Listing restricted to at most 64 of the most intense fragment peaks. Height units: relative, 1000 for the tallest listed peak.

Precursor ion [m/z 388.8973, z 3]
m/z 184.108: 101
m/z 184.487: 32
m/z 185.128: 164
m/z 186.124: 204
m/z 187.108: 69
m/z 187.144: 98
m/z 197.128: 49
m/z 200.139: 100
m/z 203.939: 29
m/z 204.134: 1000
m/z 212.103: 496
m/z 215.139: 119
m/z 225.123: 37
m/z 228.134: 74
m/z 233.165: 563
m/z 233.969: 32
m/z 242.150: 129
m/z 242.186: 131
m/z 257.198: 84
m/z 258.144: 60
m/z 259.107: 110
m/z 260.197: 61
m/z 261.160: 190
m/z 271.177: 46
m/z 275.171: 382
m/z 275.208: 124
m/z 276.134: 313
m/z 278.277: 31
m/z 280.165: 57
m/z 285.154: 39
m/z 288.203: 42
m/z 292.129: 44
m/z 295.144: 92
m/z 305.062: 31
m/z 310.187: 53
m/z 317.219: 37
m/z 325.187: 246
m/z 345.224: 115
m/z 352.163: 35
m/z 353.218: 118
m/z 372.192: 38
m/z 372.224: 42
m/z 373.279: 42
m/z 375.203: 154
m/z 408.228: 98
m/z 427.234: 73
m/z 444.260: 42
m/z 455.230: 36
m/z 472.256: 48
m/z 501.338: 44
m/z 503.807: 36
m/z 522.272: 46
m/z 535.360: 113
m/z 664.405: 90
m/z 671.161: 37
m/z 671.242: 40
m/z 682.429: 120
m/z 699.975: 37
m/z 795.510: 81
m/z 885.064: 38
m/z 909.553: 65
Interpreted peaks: 275.208: y2, 535.360: y4, 682.429: y5, 795.510: y6, 909.553: y7, 503.807: y8(2+), 257.198: y2-18, 352.163: b4-18, 228.134: a3
Suggested sequence: SAPNLFFLKK 0.90
Mods: none
Chemical formula: C57H89N13O13
Theoretical neutral mass: 1163.6703 Da
Cleavages seen: 6 of 9
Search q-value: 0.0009
Protein match: Protoporphyrinogen oxidase, putative (CT1898, Q8KB91)
Location: 114-123
Residues the ladder does not order: S1-A2, F7-L8

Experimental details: Species: Chlorobaculum tepidum TLS. The digestion used trypsin. For these spectra the fragmentation method was HCD.